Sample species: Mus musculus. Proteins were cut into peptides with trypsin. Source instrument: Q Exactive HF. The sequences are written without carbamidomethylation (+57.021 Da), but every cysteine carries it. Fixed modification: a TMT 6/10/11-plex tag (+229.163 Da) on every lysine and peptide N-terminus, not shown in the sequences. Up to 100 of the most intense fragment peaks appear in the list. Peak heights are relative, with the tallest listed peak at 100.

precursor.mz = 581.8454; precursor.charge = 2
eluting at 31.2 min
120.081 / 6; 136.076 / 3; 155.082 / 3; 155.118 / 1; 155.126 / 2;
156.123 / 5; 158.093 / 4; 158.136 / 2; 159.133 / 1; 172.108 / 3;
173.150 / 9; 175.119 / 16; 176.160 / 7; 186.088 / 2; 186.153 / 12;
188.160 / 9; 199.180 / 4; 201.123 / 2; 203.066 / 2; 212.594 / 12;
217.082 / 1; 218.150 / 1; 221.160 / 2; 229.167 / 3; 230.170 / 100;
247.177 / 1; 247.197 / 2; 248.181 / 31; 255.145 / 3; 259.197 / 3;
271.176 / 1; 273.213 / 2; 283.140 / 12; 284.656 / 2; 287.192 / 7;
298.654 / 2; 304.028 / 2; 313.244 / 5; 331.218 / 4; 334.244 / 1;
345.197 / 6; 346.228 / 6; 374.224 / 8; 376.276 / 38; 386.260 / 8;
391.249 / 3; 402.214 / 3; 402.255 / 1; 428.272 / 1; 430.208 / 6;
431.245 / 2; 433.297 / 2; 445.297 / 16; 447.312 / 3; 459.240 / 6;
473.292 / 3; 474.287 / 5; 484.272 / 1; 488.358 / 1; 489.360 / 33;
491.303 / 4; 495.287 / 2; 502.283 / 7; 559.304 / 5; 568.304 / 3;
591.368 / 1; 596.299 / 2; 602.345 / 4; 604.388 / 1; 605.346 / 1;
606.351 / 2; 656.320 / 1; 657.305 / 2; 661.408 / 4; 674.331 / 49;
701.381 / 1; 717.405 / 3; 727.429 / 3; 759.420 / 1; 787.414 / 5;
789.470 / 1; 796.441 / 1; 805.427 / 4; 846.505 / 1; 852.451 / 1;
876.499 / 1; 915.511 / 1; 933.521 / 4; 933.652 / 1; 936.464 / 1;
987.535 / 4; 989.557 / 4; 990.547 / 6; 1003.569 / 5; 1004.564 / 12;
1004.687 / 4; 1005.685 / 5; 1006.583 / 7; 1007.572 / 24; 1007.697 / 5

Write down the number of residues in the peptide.
The peptide is 7 residues long.

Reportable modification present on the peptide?
None to report.

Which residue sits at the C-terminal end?
That is lysine (K).

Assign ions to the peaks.
376.276 (y1); 489.360 (y2); 604.388 (y3); 661.408 (y4); 789.470 (y5); 876.499 (y6); 287.192 (b1); 374.224 (b2); 502.283 (b3); 559.304 (b4); 674.331 (b5); 787.414 (b6); 484.272 (b3-H2O); 656.320 (b5-H2O); 657.305 (b5-NH3); 259.197 (a1); 346.228 (a2); 474.287 (a3); 759.420 (a6); 230.170 (cleaved tag)

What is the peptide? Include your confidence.
- GSQGDIK 99%